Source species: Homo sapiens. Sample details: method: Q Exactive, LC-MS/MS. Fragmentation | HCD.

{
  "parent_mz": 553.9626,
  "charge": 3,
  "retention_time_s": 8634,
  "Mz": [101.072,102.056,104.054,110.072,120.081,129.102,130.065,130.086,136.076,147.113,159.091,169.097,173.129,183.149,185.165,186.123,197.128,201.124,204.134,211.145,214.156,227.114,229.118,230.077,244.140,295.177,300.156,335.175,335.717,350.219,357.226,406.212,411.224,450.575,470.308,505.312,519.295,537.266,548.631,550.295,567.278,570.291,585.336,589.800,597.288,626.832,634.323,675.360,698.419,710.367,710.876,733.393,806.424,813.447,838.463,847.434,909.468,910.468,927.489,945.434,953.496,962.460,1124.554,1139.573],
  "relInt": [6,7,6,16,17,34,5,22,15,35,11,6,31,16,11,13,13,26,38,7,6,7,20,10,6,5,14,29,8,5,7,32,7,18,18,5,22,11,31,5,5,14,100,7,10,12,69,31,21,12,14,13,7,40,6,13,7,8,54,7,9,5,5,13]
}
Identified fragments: immonium M at 104.054, y1-H2O at 129.102, y1-NH3 at 130.086, y1 at 147.113, y2-H2O at 186.123, int(LD-CO) at 201.124, y2 at 204.134, b2-NH3 at 227.114, int(LD) at 229.118, int(DN) at 230.077, b2 at 244.140, int(DLA) at 300.156, y3 at 335.175, b3 at 357.226, y4 at 406.212, b4 at 470.308, y5 at 519.295, b5 at 585.336, y6 at 634.323, b6 at 698.419, y7 at 733.393, b7 at 813.447, y8 at 847.434, b8-NH3 at 910.468, b8 at 927.489, y9-NH3 at 945.434, y9 at 962.460, b10-NH3 at 1124.554
Assignment: SRILDIDNVDLAMGK, 99%
Modified residues: none; Elemental formula: C70H122N20O24S; Error: -0.1 ppm; Protein: Mitochondrial import inner membrane translocase subunit TIM44 (TIMM44, O43615); Protein positions: 367-381; Neutral mass: 1658.866 Da
Likely interfering peptide: QLAPIWDKLGETYK (3+), giving y3 at 411.224, y5 at 597.288, y6 at 710.367, y7 at 838.463, y8 at 953.496, y9 at 1139.573